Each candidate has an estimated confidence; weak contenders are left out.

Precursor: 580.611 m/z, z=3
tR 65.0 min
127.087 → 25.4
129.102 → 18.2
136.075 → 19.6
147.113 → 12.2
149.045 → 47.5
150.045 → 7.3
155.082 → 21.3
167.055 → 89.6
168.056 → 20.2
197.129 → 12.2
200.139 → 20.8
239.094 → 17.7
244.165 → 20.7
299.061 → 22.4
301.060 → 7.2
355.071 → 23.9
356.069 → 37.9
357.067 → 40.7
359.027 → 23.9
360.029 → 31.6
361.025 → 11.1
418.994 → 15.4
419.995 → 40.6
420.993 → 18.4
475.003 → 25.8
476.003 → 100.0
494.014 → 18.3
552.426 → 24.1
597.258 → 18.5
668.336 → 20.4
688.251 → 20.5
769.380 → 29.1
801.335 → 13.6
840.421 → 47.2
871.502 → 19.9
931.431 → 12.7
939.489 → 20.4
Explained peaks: {"840.421": "y8", "769.380": "y7", "127.087": "a2", "155.082": "b2", "244.165": "y2", "688.251": "b6", "939.489": "y9", "668.336": "y6", "129.102": "y1-H2O", "801.335": "b7", "147.113": "y1"}
Candidate peptides: {"GPMNQC(+57.02)LVATGTHEPK": "99%"}
Mods: carbamidomethylation on C6; Calculated monoisotopic mass: 1738.8131 Da; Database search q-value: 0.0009; From protein: Urokinase plasminogen activator surface receptor (PLAUR, Q03405); Species: Homo sapiens; Measured neutral mass: 1738.811 Da

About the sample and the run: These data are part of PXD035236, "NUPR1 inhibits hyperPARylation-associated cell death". Species sampled: Homo sapiens. Conditions of this sample: strain: MiaPaCa-2; material: cell lysate immunoprecipitate; genotype: Flag-NUPR1 overexpression; treatment: glucose starvation; time: 24 h; extract: anti-Flag immunoprecipitation. The proteins had been digested by trypsin. Tandem mass spectra were obtained on Q Exactive Plus by means of HCD fragmentation.